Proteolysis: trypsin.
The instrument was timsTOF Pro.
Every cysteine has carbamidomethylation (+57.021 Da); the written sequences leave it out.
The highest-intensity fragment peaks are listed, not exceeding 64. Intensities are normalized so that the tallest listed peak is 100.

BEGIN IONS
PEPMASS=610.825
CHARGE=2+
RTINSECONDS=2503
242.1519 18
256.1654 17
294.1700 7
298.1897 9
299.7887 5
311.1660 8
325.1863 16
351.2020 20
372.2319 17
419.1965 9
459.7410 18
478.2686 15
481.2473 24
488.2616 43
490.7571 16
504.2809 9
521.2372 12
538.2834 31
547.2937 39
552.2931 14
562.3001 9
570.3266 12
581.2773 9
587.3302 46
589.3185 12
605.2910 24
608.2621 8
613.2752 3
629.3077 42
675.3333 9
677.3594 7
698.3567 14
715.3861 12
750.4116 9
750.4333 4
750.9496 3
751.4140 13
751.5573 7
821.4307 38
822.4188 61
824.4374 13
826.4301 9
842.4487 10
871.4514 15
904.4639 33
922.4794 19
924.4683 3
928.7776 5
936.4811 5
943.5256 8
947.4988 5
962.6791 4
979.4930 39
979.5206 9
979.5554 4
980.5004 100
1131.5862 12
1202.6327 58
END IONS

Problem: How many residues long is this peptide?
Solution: 12 residues in total.

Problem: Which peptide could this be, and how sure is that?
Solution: AGLGTAYVHGFK (confidence 99%)

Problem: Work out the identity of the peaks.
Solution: 242.1519 [b3], 351.2020 [y3], 481.2473 [y9-H2O 2+], 488.2616 [y4], 538.2834 [y10-NH3 2+], 587.3302 [y5], 821.4307 [y7], 904.4639 [y8-H2O], 922.4794 [y8], 979.4930 [y9], 1131.5862 [y11-H2O]